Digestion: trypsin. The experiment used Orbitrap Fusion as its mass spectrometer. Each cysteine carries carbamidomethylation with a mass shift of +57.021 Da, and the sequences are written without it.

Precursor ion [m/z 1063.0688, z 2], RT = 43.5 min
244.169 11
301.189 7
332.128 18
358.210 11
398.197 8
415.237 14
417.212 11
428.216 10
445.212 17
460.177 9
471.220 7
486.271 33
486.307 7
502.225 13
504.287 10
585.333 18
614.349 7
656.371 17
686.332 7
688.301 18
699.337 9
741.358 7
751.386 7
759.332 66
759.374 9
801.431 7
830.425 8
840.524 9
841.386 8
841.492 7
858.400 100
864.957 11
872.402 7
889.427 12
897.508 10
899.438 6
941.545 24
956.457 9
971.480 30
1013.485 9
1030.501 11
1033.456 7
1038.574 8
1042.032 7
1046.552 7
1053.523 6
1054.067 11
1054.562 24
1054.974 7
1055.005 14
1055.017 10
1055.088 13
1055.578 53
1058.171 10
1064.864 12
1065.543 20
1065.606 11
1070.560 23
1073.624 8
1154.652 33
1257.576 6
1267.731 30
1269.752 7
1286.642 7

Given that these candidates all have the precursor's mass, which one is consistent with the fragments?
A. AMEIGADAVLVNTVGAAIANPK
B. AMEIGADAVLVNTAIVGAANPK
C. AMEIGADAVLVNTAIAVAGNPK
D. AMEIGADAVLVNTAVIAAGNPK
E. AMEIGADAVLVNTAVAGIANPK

The peptide is AMEIGADAVLVNTAIAVAGNPK (C). Ion types: b and y; matched: 15 for A, 16 for B, 19 for C, 17 for D and 15 for E.

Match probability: 99%
Fragment assignments: 244.169 (y2), 332.128 (b3), 358.210 (y3), 398.197 (y4-NH3), 415.237 (y4), 445.212 (b4), 486.271 (y5), 502.225 (b5), 585.333 (y6), 656.371 (y7), 688.301 (b7), 759.332 (b8), 858.400 (b9), 897.508 (y19^2), 941.545 (y10), 971.480 (b10), 1038.574 (y11-NH3), 1054.067 (parent-H2O^2), 1054.562 (parent-NH3^2), 1055.578 (y11), 1070.560 (b11), 1154.652 (y12), 1267.731 (y13)